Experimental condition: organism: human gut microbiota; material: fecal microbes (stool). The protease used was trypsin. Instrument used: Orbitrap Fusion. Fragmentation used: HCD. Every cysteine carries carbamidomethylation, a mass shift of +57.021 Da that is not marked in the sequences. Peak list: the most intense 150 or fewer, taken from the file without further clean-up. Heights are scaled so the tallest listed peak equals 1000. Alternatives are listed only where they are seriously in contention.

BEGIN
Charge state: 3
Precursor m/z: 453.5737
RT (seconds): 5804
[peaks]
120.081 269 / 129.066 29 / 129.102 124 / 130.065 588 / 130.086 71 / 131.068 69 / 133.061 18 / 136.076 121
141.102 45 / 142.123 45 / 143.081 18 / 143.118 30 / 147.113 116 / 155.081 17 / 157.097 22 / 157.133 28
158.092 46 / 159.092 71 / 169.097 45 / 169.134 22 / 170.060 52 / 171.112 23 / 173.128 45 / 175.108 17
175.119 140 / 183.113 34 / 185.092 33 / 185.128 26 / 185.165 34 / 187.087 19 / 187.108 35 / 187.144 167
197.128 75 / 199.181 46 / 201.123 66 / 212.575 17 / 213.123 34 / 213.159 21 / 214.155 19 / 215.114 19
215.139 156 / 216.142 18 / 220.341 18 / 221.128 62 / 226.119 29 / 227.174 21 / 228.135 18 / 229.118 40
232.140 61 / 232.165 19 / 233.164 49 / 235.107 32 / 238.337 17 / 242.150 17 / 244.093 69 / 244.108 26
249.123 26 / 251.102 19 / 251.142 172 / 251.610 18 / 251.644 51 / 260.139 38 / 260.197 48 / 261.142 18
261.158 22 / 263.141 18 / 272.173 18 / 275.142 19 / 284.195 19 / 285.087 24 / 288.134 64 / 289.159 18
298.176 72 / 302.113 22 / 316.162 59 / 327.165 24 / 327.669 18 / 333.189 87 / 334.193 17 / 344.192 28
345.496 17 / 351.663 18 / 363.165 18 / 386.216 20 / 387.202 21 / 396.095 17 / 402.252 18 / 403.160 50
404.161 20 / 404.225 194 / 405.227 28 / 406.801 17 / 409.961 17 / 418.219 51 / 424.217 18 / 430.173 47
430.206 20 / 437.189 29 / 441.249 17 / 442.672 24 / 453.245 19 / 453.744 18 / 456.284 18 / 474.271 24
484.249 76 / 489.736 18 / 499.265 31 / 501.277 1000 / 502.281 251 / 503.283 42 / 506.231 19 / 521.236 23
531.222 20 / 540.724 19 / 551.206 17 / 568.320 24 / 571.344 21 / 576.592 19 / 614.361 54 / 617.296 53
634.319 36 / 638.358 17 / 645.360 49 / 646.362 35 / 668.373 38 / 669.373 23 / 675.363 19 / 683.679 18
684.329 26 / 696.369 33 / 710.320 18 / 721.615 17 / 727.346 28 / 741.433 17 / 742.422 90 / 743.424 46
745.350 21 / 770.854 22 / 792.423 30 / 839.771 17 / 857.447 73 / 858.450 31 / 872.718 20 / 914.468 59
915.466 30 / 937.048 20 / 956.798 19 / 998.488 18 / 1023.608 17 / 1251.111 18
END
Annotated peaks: {"175.119": "y1", "232.140": "y2", "333.189": "y3", "404.225": "y4", "501.277": "y5", "251.142": "y5²⁺", "614.361": "y6", "742.422": "y7", "857.447": "y8", "215.139": "b2", "617.296": "b5", "745.350": "b6", "158.092": "y1-NH3", "215.114": "y2-NH3", "316.162": "y3-NH3", "386.216": "y4-H2O", "387.202": "y4-NH3", "197.128": "b2-H2O", "298.176": "b3-H2O", "727.346": "b6-H2O", "187.144": "a2", "141.102": "PA-CO internal", "169.097": "PA internal", "214.155": "QL-CO internal", "242.150": "QL internal", "244.093": "N[Deamidated]Q internal", "260.139": "TW-CO internal", "288.134": "TW internal", "302.113": "WN[Deamidated] internal", "327.165": "PATG internal", "403.160": "TWN[Deamidated] internal", "430.173": "WN[Deamidated]Q internal", "531.222": "TWN[Deamidated]Q internal", "159.092": "immonium W", "216.142": "b2 isotope", "251.644": "y5²⁺ isotope", "334.193": "y3 isotope", "404.161": "TWN[Deamidated] internal isotope", "405.227": "y4 isotope", "502.281": "y5 isotope", "503.283": "y5 2nd isotope", "743.424": "y7 isotope", "858.450": "y8 isotope"}
First choice: ITTWN[Deamidated]QLPATGR
Assignment confidence: 98%
Competing matches: -
Calculated monoisotopic mass: 1357.6990 Da
Intensity explained: 48%
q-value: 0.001
Order not fixed by the main ion series: I1-T2, T3-W4